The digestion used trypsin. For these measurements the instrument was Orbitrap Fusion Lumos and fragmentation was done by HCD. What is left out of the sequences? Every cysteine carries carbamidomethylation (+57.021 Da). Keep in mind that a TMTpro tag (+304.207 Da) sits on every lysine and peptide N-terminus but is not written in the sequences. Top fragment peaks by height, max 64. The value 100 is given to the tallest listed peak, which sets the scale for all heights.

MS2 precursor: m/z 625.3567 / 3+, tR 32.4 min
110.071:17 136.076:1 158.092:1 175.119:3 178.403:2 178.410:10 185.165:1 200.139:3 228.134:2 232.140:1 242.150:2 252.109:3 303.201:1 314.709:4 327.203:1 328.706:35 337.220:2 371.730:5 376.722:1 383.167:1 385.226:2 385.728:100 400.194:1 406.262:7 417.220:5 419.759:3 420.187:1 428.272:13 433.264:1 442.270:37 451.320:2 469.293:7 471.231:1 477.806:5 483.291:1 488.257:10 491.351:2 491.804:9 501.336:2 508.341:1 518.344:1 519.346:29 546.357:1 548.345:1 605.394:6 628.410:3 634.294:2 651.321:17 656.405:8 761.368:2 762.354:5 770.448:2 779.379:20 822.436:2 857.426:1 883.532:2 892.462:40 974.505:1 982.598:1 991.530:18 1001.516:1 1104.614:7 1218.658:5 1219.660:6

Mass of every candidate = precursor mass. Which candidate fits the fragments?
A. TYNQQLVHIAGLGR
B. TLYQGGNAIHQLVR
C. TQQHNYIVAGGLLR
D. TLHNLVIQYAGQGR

Option D: TLHNLVIQYAGQGR. The matched b and y ions number 3 for A, 3 for B, 2 for C and 21 for D.

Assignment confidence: 99%
Peak annotations: 110.071 -> imm H, 136.076 -> imm Y, 158.092 -> y(1)-NH3, 175.119 -> y(1), 200.139 -> internal NL-CO, 228.134 -> internal NL, 232.140 -> y(2), 242.150 -> internal IQ, 252.109 -> internal HN, 327.203 -> internal NLV, 328.706 -> b(3)²⁺, 376.722 -> b(4)-H2O²⁺, 385.728 -> b(4)²⁺, 400.194 -> y(4)-NH3, 406.262 -> b(1), 417.220 -> y(4), 420.187 -> internal QYAG, 433.264 -> b(5)-H2O²⁺, 442.270 -> b(5)²⁺, 471.231 -> y(5)-NH3, 483.291 -> b(6)-NH3²⁺, 488.257 -> y(5), 491.351 -> a(2), 491.804 -> b(6)²⁺, 501.336 -> b(2)-H2O, 519.346 -> b(2), 548.345 -> b(7)²⁺, 628.410 -> a(3), 634.294 -> y(6)-NH3, 651.321 -> y(6), 656.405 -> b(3), 762.354 -> y(7)-NH3, 770.448 -> b(4), 779.379 -> y(7), 883.532 -> b(5), 892.462 -> y(8), 974.505 -> y(9)-NH3, 982.598 -> b(6), 991.530 -> y(9), 1104.614 -> y(10), 1218.658 -> y(11), 1219.660 -> y(11) iso1